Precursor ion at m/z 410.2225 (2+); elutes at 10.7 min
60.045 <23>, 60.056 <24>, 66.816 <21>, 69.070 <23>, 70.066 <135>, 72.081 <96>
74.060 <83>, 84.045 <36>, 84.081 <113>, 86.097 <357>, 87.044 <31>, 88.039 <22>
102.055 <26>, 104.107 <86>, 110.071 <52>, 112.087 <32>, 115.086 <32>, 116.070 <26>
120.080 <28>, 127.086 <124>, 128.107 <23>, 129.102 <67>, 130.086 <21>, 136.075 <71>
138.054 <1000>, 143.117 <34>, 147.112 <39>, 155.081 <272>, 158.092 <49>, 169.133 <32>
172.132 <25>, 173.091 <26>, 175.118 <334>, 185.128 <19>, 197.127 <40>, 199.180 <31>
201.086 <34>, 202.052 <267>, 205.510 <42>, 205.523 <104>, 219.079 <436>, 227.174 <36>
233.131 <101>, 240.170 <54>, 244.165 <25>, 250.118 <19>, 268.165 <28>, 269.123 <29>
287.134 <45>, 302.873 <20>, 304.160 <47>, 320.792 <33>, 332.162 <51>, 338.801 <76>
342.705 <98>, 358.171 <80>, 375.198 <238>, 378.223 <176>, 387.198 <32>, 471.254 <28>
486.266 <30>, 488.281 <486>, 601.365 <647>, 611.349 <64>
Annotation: 601.365 y5; 488.281 y4; 219.079 b2; 86.097 Imm-L/I; 175.118 y1; 155.081 b2-CH4SO; 375.198 y3; 378.223 precursor-CH4SO++; 358.171 y3-NH3; 332.162 b3; 158.092 y1-NH3; 304.160 y2; 287.134 y2-NH3; 84.045 Imm-E-H2O; 227.174 IL internal; 201.086 AE internal; 112.087 Imm-R-NH3; 199.180 IL-CO internal; 268.165 b3-CH4SO; 471.254 y4-NH3; 102.055 Imm-E; 173.091 AE-CO internal; 185.128 LA internal
Proposed peptide: AM[+15.9949]ILAER 0.99
PTMs: oxidation on M2
Cleavages seen: 5 of 6
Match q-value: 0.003
Observed mass: 818.430 Da
Residues whose order the peaks leave open: A1-M2

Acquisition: The sample was prepared from Mus musculus. The sample: genotype: wild type; treatment: anti-MCCA antibody pull-down. Digest: trypsin. Peptides were fragmented with HCD and the spectra were recorded on Q Exactive.